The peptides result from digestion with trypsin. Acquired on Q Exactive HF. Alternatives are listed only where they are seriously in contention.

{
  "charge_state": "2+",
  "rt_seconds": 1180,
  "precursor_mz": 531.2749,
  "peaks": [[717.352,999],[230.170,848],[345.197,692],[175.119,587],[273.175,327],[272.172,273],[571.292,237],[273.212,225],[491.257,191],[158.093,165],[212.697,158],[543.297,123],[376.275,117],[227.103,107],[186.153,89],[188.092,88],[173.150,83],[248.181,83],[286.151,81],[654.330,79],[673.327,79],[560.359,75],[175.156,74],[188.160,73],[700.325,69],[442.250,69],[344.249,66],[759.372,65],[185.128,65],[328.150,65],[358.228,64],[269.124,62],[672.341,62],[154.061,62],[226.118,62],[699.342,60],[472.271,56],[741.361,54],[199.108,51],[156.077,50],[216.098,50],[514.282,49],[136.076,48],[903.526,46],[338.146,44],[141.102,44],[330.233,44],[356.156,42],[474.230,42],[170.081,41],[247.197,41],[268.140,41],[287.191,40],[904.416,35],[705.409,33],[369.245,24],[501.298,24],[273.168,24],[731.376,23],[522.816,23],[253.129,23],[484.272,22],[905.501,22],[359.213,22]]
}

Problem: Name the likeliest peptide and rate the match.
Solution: {"[TMT6plex]-DPETSQR": "99%"}

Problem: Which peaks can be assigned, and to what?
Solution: y1 +R 175.12; y4 +TSQ 491.26; y6 +PE 717.35; b1 +[TMT6plex]-D 345.20; b2 +P 442.25; b3 +E 571.29; b4 +T 672.34; b5 +S 759.37; y1-NH3 158.09; y2-NH3 286.15; y4-NH3 474.23; y6-H2O 699.34; y6-NH3 700.33; b4-H2O 654.33; b5-H2O 741.36; a3 543.30; a5 731.38; int. PE-CO 199.11; int. SQ 216.10; int. PE 227.10; int. PET 328.15; cleaved tag 230.17

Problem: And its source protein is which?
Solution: Serine hydroxymethyltransferase, mitochondrial (Shmt2, Q9CZN7), residues 475 to 481.

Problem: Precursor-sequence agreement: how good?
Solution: theoretical_mz=531.2749; error=+0.1 ppm.